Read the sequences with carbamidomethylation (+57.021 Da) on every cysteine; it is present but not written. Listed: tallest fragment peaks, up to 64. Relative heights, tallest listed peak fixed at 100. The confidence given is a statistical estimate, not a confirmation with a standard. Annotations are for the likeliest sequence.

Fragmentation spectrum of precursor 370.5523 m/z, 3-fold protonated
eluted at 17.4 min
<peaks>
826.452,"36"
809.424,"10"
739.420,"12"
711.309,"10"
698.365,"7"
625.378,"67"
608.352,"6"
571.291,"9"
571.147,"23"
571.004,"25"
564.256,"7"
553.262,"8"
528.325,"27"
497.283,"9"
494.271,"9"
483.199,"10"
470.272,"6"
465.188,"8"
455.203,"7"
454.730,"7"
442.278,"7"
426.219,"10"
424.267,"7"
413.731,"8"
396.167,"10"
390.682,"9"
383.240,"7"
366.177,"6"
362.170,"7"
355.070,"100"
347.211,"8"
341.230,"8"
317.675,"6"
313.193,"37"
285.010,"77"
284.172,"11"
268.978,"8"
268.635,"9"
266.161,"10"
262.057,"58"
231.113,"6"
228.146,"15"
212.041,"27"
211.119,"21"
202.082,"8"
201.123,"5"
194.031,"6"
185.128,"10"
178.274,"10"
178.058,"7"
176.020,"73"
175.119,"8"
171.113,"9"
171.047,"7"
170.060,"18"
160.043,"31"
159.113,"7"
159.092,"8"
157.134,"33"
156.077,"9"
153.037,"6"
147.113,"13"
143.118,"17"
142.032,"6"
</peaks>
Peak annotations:
a2	143.12
y1	147.11
b2	171.11
y5^2	313.19
y7^2	413.73
y8^2	470.27
y9-NH3^2	497.28
y4	528.33
y5-NH3	608.35
y5	625.38
y6	739.42
y7-NH3	809.42
y7	826.45
First choice: VAISNPPQRK (secure)
Mods: none; Elemental formula: C48H84N16O14; Theoretical neutral mass: 1108.6353 Da; Precursor mass error: -0.2 ppm; Share of listed intensity explained: 24%; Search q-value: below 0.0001; Neutral mass: 1108.635 Da; Residues the ladder does not order: V1-A2, P7-R9

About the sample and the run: Species listed for the study: Homo sapiens and Mus musculus. Sample details: genotype: JMJD5 catalytically dead mutant. The protease here was trypsin. Acquired on Orbitrap Fusion Lumos with HCD.